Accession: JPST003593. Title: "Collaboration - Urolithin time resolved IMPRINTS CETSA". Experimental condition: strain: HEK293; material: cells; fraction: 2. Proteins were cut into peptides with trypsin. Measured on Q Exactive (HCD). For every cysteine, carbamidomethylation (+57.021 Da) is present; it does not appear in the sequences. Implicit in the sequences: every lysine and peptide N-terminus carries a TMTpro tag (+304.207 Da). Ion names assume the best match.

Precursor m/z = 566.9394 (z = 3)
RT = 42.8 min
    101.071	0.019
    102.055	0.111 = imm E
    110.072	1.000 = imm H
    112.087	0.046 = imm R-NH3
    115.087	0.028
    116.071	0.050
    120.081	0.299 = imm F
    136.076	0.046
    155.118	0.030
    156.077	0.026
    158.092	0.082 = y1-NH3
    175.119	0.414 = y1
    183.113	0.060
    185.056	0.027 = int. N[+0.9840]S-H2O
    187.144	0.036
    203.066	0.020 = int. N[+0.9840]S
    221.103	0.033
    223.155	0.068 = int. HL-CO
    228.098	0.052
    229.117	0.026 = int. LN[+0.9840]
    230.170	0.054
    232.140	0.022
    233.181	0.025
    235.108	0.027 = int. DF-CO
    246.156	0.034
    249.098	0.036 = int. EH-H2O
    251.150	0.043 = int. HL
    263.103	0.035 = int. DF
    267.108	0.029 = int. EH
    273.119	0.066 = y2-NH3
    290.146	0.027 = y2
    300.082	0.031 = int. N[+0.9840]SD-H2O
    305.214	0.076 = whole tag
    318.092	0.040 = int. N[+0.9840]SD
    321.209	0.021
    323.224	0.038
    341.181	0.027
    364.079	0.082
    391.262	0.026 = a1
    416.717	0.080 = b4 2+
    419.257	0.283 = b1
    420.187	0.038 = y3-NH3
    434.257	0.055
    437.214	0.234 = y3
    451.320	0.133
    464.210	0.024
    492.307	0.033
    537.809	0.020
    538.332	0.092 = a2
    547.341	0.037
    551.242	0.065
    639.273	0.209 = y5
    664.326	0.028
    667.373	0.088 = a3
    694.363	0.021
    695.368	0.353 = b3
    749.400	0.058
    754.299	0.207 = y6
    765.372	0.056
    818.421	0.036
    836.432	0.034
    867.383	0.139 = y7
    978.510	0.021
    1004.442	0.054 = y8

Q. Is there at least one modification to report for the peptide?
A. Yes. To report: deamidation on N6.

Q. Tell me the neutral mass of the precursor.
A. The value is 1697.796 Da, the product of (m/z − 1.00728) and 3.

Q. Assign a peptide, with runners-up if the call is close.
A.
1. NFEHLN[+0.9840]SDFDR	secure, 99%